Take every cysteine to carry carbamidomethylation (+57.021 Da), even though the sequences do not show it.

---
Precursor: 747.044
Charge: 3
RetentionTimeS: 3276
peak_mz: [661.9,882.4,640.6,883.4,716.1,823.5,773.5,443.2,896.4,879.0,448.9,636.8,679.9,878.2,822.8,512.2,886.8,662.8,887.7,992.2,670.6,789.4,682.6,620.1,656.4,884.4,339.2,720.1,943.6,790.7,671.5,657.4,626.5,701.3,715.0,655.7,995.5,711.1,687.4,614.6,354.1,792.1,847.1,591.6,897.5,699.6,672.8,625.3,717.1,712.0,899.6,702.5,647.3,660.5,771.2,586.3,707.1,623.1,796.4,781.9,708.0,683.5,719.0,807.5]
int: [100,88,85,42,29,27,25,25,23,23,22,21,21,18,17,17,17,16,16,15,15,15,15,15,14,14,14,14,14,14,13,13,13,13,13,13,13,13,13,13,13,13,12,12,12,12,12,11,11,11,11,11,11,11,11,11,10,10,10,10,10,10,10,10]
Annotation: 443.2 -> y5 | 896.4 -> y9 | 647.3 -> y12++ +LM[Oxidation]H | 716.1 -> y13++ +H | 773.5 -> y14++ +D | 943.6 -> y17++ +LQV | 992.2 -> y18++ +P | 661.9 -> y18+++ | 354.1 -> b3 +[Formyl]-IDP | 897.5 -> y9 iso1
Proposed peptide: [Formyl]-IDPLQVDHLM[Oxidation]HPNIEPGAAK
Probability: 35%
Other possibilities: another sequence or form - 65%

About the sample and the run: The sample was prepared from Trypanosoma cruzi Dm28c. Conditions of this sample: strain: Dm28c; treatment: pull-down bait TcSub2. Digestion protease: trypsin. MS instrument: LTQ Orbitrap XL ETD. Fragment m/z values are accurate only to about 0.5.